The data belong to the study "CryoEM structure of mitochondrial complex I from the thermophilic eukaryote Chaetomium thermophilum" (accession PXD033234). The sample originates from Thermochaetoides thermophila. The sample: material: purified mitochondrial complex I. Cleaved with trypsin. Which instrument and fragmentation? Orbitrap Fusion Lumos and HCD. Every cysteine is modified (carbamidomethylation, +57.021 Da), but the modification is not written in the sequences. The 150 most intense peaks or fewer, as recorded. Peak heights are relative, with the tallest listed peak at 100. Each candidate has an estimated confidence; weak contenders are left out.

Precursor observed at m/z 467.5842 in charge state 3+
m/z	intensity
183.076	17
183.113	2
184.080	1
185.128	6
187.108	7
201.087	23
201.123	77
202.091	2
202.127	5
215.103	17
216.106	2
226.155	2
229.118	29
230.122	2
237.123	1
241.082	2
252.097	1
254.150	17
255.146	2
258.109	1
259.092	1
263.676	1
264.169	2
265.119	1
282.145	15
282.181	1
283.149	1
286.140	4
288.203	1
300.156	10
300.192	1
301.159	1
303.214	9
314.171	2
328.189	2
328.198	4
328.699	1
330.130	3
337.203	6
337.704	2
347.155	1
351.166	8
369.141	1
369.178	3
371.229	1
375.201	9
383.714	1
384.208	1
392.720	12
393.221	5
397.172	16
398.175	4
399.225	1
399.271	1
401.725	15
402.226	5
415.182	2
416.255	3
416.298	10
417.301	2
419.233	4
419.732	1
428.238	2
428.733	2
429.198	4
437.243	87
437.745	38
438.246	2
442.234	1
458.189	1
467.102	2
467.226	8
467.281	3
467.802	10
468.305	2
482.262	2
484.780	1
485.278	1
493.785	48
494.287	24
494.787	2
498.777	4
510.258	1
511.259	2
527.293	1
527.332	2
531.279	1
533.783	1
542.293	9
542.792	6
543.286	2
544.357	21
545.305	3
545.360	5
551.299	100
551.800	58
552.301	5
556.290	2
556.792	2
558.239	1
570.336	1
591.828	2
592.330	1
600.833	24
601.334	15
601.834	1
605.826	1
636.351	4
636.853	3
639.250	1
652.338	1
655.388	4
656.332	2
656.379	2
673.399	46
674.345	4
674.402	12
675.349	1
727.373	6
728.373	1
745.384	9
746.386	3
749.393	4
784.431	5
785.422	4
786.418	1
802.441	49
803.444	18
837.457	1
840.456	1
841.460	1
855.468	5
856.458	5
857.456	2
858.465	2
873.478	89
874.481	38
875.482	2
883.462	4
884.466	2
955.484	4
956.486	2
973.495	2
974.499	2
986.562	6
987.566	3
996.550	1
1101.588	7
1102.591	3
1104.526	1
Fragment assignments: y2 at 303.214; y3 at 416.298; y4 at 544.357; y5 at 673.399; y5^2+ at 337.203; y6 at 802.441; y6^2+ at 401.725; y7 at 873.478; y7^2+ at 437.243; y8 at 986.562; y8^2+ at 493.785; y9 at 1101.588; y9^2+ at 551.299; y10^2+ at 600.833; y11^2+ at 636.351; b2 at 201.087; b3 at 300.156; b4 at 415.182; y3-NH3 at 399.271; y4-NH3 at 527.332; y4-NH3^2+ at 264.169; y5-H2O at 655.388; y5-NH3 at 656.379; y5-H2O^2+ at 328.198; y6-H2O at 784.431; y6-NH3 at 785.422; y6-H2O^2+ at 392.720; y7-H2O at 855.468; y7-NH3 at 856.458; y7-H2O^2+ at 428.238; y7-NH3^2+ at 428.733; y8-H2O^2+ at 484.780; y9-H2O^2+ at 542.293; y10-H2O^2+ at 591.828; b2-H2O at 183.076; b3-H2O at 282.145; b4-H2O at 397.172; b5-H2O at 510.258; int(IA) at 185.128; int(VD-CO) at 187.108; int(DI-CO) at 201.123; int(VD) at 215.103; int(DI) at 229.118; int(EE-H2O) at 241.082; int(EQ) at 258.109; int(EE) at 259.092; int(AVD) at 286.140; int(IAE) at 314.171; int(VDI) at 328.189; int(AEE) at 330.130; int(AVDI) at 399.225; int(DIAE) at 429.198; int(AEEQ) at 458.189; int(EQLR) at 527.293; b2-H2O M+1 at 184.080; b2 M+1 at 202.091; int(DI-CO) M+1 at 202.127; int(VD) M+1 at 216.106; int(DI) M+1 at 230.122; b3-H2O M+1 at 283.149; b3 M+1 at 301.159; y5-H2O^2+ M+1 at 328.699; y5^2+ M+1 at 337.704; y6-H2O^2+ M+1 at 393.221; b4-H2O M+1 at 398.175; y6^2+ M+1 at 402.226; y3 M+1 at 417.301; y7^2+ M+1 at 437.745; y7^2+ M+2 at 438.246; y8-H2O^2+ M+1 at 485.278; y8^2+ M+1 at 494.287; y8^2+ M+2 at 494.787; y9-H2O^2+ M+1 at 542.792; y4 M+1 at 545.360; y9^2+ M+1 at 551.800; y9^2+ M+2 at 552.301; y10-H2O^2+ M+1 at 592.330; y10^2+ M+1 at 601.334; y10^2+ M+2 at 601.834; y11^2+ M+1 at 636.853; y5 M+1 at 674.402; y6 M+1 at 803.444; y7-NH3 M+1 at 857.456; y7-NH3 M+2 at 858.465; y7 M+1 at 874.481; y7 M+2 at 875.482; y8 M+1 at 987.566; y9 M+1 at 1102.591
Rank 1: EAVDIAEEQLRK (very high, 99%)
Formula: C59H101N17O22 | Monoisotopic mass: 1399.7307 Da | Explained intensity: 87% | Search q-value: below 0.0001 | Protein: Uncharacterized protein (CTHT_0014760, G0S1T6) | Protein positions: 452-463 | Order not shown by the fragments: R11-K12